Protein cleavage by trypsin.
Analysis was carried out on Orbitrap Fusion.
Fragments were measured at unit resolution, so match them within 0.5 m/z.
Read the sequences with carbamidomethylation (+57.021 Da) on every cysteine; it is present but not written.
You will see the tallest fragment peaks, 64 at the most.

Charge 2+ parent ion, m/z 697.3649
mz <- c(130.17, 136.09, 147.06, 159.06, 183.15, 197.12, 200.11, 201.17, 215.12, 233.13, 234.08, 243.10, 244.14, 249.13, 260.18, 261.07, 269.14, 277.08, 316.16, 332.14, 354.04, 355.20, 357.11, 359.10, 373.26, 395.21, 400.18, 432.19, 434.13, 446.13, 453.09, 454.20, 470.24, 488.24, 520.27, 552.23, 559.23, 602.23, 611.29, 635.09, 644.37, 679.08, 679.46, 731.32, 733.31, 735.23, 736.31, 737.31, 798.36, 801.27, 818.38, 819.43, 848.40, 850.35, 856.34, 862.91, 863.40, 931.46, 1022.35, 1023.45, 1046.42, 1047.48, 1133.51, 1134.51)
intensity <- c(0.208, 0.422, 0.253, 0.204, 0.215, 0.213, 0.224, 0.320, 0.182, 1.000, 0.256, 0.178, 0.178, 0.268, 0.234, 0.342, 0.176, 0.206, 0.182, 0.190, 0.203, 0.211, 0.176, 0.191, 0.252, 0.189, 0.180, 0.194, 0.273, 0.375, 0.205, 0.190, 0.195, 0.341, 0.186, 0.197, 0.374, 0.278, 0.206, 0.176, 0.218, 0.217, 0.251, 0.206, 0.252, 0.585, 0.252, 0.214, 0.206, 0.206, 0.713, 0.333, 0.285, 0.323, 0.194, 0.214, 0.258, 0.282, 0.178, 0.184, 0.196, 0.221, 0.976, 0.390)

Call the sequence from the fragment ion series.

Taking the precursor at m/z 697.3649 with its charge of 2+, we get a neutral mass of 1392.715 Da.

For the y series, read from the C-terminus and start from water plus a proton (19.018):
y1 147.06: +128.04 = K/Q
y2 260.18: +113.12 = L/I
y3 373.26: +113.08 = L/I
y4 488.24: +114.98 = D
y6 731.32: +243.08 = a mass that would fit D + K/Q, or E + N, or G + W, or R + S
y7 818.38: +87.06 = S
y8 931.46: +113.08 = L/I
y9 1046.42: +114.96 = D
y10 1133.51: +87.09 = S
End of the y ladder to MH+: 260.21 = a mass that would fit E + M, or F + L/I, or L/I + M(+15.99), or P + Y

That gives {260.21}SDLS{243.08}DLL(K/Q); these steps do not settle the rest. L = Leu or Ile.

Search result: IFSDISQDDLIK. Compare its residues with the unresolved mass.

- IF: calculated 260.152, observed 260.21
- QD: calculated 243.086, observed 243.08
The peptide's calculated mass is 1392.714 Da.

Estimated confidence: very strong, 99%
Identified fragments: 147.06 -> y1, 233.13 -> a2, 243.10 -> b2-H2O or y2-NH3, 260.18 -> y2, 261.07 -> b2, 355.20 -> y3-H2O, 373.26 -> y3, 470.24 -> y4-H2O, 488.24 -> y4, 731.32 -> y6, 818.38 -> y7, 819.43 -> y7 M+1, 931.46 -> y8, 1046.42 -> y9, 1133.51 -> y10